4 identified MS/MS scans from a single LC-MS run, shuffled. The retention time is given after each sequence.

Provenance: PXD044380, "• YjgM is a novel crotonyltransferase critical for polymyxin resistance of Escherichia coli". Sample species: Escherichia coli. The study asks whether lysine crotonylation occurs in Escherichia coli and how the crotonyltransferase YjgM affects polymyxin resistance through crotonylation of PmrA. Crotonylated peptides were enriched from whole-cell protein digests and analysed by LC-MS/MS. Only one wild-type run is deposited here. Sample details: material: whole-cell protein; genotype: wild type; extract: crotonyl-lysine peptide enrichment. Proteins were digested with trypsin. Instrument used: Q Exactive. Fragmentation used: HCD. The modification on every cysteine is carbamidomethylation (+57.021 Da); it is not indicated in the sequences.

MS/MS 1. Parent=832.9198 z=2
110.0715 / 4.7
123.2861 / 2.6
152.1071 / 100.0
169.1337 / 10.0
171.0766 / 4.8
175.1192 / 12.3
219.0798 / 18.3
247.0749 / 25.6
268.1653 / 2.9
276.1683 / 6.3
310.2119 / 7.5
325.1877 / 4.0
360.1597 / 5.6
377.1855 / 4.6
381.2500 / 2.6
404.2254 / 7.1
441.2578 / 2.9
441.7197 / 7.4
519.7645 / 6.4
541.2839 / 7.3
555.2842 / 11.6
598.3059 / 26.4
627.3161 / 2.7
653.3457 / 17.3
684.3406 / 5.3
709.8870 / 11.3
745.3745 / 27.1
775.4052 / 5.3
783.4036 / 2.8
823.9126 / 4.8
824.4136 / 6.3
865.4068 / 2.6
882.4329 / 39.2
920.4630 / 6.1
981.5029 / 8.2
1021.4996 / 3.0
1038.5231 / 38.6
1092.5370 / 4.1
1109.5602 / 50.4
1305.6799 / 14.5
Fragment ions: immonium H = 110.0715; y1 = 175.1192; a2 = 219.0798; b2 = 247.0749; internal K[+68.0262]A = 268.1653; y2 = 276.1683; internal LK[+68.0262] = 310.2119; internal K[+68.0262]AG = 325.1877; b3 = 360.1597; internal LK[+68.0262]A = 381.2500; y3 = 404.2254; y7²⁺ = 441.7197; y9²⁺ = 519.7645; y4 = 541.2839; y10²⁺ = 555.2842; y5 = 598.3059; b5 = 627.3161; y11²⁺ = 653.3457; b6 = 684.3406; y12²⁺ = 709.8870; y6 = 745.3745; y13²⁺ = 775.4052; b7 = 783.4036; prec-H2O²⁺ = 823.9126; prec-NH3²⁺ = 824.4136; y7-NH3 = 865.4068; y7 = 882.4329; b8 = 920.4630; y8 = 981.5029; y9-NH3 = 1021.4996; y9 = 1038.5231; y10-NH3 = 1092.5370; y10 = 1109.5602; y11 = 1305.6799
Proposed sequence: DMLK[+68.0262]AGVHFGHQTR
Chance of being right: 99%
RT (min): 17.3

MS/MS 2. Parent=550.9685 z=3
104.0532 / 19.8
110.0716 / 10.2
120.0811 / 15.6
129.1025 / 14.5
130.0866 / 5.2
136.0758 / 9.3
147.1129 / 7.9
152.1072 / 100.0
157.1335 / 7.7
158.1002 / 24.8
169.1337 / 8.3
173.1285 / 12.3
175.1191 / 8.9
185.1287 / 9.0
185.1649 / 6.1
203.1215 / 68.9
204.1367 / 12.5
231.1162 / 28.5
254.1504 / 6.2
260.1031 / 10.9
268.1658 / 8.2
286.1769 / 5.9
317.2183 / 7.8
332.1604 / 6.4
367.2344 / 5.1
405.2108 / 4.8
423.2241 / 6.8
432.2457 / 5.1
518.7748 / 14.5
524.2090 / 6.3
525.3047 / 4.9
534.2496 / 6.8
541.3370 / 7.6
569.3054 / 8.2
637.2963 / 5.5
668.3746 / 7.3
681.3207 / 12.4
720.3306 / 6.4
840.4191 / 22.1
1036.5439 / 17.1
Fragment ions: immonium M = 104.0532; immonium H = 110.0716; y1-H2O = 129.1025; y1-NH3 = 130.0866; y1 = 147.1129; internal IA-CO = 157.1335; internal IA = 185.1287; a2 = 203.1215; y2 = 204.1367; b2 = 231.1162; internal K[+68.0262]G = 254.1504; internal IAT-H2O = 268.1658; internal IAT = 286.1769; y3 = 317.2183; y4 = 432.2457; y9²⁺ = 518.7748; y5 = 569.3054; y6 = 668.3746; y8 = 840.4191; y9 = 1036.5439
Proposed sequence: MVIATVK[+68.0262]GDVHDIGK
Chance of being right: 99%
RT (min): 28.2

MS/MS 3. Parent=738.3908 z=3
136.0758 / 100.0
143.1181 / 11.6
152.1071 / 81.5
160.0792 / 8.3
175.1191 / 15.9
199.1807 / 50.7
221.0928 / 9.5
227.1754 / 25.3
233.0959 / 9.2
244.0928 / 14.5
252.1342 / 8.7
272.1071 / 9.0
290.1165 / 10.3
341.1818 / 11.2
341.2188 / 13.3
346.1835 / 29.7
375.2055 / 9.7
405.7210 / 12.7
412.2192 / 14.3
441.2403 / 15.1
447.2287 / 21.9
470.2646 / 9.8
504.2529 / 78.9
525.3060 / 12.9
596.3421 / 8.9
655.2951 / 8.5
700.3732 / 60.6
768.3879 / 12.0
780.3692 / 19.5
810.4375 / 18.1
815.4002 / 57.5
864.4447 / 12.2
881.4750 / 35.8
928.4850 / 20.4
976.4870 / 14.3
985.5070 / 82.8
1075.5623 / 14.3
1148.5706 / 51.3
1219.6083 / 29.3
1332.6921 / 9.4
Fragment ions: immonium Y = 136.0758; y1 = 175.1191; a2 = 199.1807; internal YG = 221.0928; b2 = 227.1754; internal NE = 244.0928; internal PTAA = 341.1818; b3 = 341.2188; y3 = 346.1835; internal K[+68.0262]GTG = 412.2192; y4 = 447.2287; b4 = 470.2646; y5 = 504.2529; internal PTAAAL = 525.3060; y6 = 700.3732; b8 = 810.4375; y7 = 815.4002; b9-NH3 = 864.4447; b9 = 881.4750; y8 = 928.4850; y9 = 985.5070; y10 = 1148.5706; y11 = 1219.6083; y12 = 1332.6921
Proposed sequence: IINEPTAAALAYGLDK[+68.0262]GTGNR
Chance of being right: 99%
RT (min): 40.2

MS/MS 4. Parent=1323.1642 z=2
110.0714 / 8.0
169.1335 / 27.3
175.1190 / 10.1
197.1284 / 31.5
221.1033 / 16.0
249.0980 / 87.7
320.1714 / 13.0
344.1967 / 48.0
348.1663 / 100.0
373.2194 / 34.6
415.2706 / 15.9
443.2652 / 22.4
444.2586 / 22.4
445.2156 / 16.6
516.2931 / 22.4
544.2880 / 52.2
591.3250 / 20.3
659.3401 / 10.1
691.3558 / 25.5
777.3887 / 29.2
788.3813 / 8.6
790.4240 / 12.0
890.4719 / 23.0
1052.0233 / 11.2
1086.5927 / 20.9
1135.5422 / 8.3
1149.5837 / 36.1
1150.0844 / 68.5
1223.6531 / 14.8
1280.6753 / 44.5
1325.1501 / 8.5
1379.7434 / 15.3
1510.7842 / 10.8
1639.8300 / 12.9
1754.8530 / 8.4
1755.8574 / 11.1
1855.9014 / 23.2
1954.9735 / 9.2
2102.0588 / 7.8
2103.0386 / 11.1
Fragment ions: immonium H = 110.0714; internal VP-CO = 169.1335; y1 = 175.1190; internal VP = 197.1284; a2 = 221.1033; b2 = 249.0980; a3 = 320.1714; internal PVF = 344.1967; b3 = 348.1663; y3 = 373.2194; internal VPVF = 443.2652; y4 = 444.2586; b4 = 445.2156; a5 = 516.2931; b5 = 544.2880; y5 = 591.3250; internal PVFVTD = 659.3401; b6 = 691.3558; y7 = 777.3887; b7 = 790.4240; y8 = 890.4719; y9 = 1086.5927; b10 = 1135.5422; y20²⁺ = 1149.5837; y20²⁺ 13C = 1150.0844; y10 = 1223.6531; y11 = 1280.6753; y12 = 1379.7434; y13 = 1510.7842; y14 = 1639.8300; y15 = 1754.8530; b15 = 1755.8574; y16 = 1855.9014; y17 = 1954.9735
Proposed sequence: [-17.0265]-QHVPVFVTDEMVGHK[+68.0262]LGEFAPTR
Chance of being right: 99%
RT (min): 48.4